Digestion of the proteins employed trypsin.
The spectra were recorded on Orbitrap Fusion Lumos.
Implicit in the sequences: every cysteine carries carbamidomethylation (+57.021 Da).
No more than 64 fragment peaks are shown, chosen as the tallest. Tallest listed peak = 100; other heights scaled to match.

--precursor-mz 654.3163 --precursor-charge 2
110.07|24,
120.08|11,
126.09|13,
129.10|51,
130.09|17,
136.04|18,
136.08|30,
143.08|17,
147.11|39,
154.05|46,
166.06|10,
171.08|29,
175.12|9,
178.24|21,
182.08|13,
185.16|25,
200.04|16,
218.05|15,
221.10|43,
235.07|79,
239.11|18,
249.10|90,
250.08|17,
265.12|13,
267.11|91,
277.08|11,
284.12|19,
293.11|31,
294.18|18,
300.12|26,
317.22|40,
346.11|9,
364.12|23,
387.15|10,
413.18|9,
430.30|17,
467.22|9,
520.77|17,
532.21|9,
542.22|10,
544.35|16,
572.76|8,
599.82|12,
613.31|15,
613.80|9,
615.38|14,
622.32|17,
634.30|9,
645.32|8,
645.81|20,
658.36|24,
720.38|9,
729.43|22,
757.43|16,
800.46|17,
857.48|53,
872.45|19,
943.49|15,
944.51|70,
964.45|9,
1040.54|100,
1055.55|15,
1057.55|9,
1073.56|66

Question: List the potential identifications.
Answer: {"SM(+15.99)ESGANANLK(+42.01)K": 0.90}

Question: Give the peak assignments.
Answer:
147.11,y1
317.22,y2
430.30,y3
544.35,y4
615.38,y5
729.43,y6
800.46,y7
857.48,y8
944.51,y9
1073.56,y10
235.07,b2
364.12,b3
129.10,y1-H2O
130.09,y1-NH3
1055.55,y10-H2O
171.08,b2-CH4SO
300.12,b3-CH4SO
346.11,b3-H2O
387.15,b4-CH4SO
622.32,p-CH4SO^2+
645.32,p-H2O^2+
126.09,immonium K(ac)-NH3

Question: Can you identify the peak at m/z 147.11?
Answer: m/z 147.11 is due to y1, that is, the last residue (K), charge 1+.

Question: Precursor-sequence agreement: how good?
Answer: Taking 654.3166 as the calculated m/z, the error equals -0.5 ppm.

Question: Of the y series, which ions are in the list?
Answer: y1, y2, y3, y4, y5, y6, y7, y8, y9 and y10.

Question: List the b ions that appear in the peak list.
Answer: b2 and b3.